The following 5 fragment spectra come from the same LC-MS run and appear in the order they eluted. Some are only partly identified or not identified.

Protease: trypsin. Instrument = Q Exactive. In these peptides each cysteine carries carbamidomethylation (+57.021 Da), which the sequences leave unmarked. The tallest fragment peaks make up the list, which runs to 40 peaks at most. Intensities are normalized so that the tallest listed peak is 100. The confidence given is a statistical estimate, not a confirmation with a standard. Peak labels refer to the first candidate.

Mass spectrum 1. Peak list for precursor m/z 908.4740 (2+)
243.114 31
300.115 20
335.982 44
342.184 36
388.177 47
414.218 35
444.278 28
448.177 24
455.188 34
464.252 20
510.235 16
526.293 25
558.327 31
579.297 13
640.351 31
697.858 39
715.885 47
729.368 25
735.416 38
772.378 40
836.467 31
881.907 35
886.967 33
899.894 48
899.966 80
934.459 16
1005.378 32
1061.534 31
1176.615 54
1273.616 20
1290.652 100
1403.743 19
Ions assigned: 1290.652 y11; 899.966 parent-NH3^2+; 1176.615 y10; 735.416 y6; 342.184 b3; 1061.534 y9-H2O; 243.114 b2; 640.351 b6; 836.467 y7; 526.293 b5; 729.368 y13-NH3^2+; 1273.616 y11-NH3; 1403.743 y12; 934.459 y8-NH3
Suggested sequence: NQVALNPQN[Deamidated]TVFDAKR
P(correct): 50%
Not ruled out: NQVALNPQ[Deamidated]NTVFDAKR (prob. 35%)

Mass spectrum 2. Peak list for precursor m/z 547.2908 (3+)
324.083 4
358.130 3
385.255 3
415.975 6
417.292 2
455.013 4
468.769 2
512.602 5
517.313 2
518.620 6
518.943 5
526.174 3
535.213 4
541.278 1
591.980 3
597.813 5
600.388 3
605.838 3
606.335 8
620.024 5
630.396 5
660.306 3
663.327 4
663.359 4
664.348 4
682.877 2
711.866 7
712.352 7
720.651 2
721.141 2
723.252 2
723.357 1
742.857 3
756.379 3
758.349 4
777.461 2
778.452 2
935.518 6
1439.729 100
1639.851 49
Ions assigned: 1439.729 y12; 1639.851 parent; 711.866 y12-NH3^2+; 935.518 y8; 630.396 y5; 758.349 b7-H2O; 663.359 y11^2+; 385.255 y3-NH3; 605.838 y10^2+; 777.461 y6; 517.313 y4; 541.278 parent-H2O^3+
Suggested sequence: SLNN[Deamidated]QFASFIDKVR
P(correct): 45%
Not ruled out: SLNNQFASFIDKVR at M+1 (prob. 30%); SLNNQ[Deamidated]FASFIDKVR (prob. 10%); SLN[Deamidated]NQFASFIDKVR (prob. 10%)

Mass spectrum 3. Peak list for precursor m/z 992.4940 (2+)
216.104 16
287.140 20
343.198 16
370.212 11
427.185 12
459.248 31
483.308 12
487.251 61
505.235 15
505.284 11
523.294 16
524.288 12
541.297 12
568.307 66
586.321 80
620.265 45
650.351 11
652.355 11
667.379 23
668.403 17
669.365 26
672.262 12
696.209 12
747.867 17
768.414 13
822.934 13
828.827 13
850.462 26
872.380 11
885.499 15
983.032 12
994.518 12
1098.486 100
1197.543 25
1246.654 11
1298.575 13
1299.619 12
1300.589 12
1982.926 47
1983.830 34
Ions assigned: none
Suggested sequence: no reliable match

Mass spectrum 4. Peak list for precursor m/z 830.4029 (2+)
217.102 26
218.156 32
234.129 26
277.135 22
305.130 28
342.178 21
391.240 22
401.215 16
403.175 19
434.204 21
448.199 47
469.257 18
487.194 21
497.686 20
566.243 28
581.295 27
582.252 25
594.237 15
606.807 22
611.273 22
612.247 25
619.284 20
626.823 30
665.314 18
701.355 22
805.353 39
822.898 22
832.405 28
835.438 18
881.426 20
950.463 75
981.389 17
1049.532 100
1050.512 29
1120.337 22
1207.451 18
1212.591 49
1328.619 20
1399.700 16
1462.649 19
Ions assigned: 1049.532 y10; 950.463 y9; 1212.591 y11; 448.199 b3; 606.807 y11^2+; 611.273 b4; 1328.619 b11; 469.257 y4; 835.438 y8; 594.237 b4-NH3
Suggested sequence: FNWYVDGVE[Dehydrated]VHNAK
P(correct): 35%

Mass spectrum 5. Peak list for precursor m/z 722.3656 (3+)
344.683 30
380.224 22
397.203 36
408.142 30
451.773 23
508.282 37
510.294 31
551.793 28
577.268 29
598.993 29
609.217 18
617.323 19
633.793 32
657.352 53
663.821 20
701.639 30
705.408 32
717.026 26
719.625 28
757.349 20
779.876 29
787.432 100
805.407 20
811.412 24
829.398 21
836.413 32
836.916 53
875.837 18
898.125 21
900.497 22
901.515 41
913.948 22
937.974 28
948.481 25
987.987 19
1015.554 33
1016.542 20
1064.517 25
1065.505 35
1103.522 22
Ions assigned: 787.432 b7; 657.352 y5; 836.916 y15^2+ M+1; 508.282 b9^2+; 397.203 y3; 1015.554 b9; 836.413 y15^2+; 510.294 y4; 344.683 b6^2+; 551.793 b10^2+; 948.481 y8
Suggested sequence: YKTTPPVLDSDGSFFLYSK
P(correct): 99%
Stretches of unproven order: Y1-T4, L8-D9, G12-F14, Y17-K19